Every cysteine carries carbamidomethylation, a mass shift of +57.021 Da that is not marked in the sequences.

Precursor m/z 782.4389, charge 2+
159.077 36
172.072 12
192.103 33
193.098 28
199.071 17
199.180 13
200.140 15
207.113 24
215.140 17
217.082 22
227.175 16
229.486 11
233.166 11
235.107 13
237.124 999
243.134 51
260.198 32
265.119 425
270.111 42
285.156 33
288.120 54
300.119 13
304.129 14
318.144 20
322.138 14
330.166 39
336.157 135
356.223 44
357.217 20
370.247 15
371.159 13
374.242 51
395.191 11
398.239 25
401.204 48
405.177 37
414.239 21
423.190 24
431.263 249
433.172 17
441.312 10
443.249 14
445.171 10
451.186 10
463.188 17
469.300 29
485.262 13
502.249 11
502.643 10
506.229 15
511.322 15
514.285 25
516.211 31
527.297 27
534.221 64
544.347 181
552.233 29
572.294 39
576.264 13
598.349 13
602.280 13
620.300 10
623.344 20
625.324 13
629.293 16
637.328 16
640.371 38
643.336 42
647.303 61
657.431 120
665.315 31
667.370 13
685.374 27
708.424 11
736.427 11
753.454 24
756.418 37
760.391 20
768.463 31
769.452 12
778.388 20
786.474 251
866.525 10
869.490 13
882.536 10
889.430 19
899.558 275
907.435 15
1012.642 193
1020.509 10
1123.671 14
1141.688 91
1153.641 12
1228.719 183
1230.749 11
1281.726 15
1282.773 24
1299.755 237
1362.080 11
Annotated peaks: a2 (237.124), b2 (265.119), y8 (899.558), y7 (786.474), y4 (431.263), y12 (1299.755), y9 (1012.642), y11 (1228.719), y5 (544.347), b3 (336.157), y6 (657.431), y10 (1141.688), b5-H2O (534.221), b6-H2O (647.303), int(ASE) (288.120), int(EL) (243.134), y3 (374.242), int(ASEL) (401.204), int(ASE-H2O) (270.111), int(SEL) (330.166), b4-H2O (405.177), int(AS) (159.077), int(IGN) (285.156), y2 (260.198), y7-H2O (768.463), b6 (665.315), int(LIEI) (469.300), b5 (552.233), int(IIGN) (398.239), int(YA-CO) (207.113), b4 (423.190), int(SE) (217.082), y4-NH3 (414.239), y3-NH3 (357.217), b7-H2O (760.391), b3-H2O (318.144), b8-H2O (889.430), int(SE-H2O) (199.071), int(EL-CO) (215.140), int(LI) (227.175), b8 (907.435), int(SELI) (443.249), y10-H2O (1123.671), int(YAS-H2O) (304.129), int(YAS) (322.138), int(YA) (235.107), int(LI-CO) (199.180), int(ELIE) (485.262), int(GN) (172.072), y7-NH3 (769.452), a4 (395.191), y8-NH3 (882.536), int(YASE) (451.186)
Best match: TYASELIEIIGNIK
Confidence in the match: 0.99
Explained intensity: 84%; Measured neutral mass: 1562.863 Da

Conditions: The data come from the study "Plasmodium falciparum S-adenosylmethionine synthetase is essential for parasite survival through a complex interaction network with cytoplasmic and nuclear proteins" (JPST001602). Sample conditions: organism: Plasmodium falciparum; strain: NF54; extract: streptavidin pull-down of biotinylated proteins; method: nanoLC-MS/MS Orbitrap Exploris 480 DDA positive mode. Protease: trypsin. Tandem mass spectra were obtained by HCD.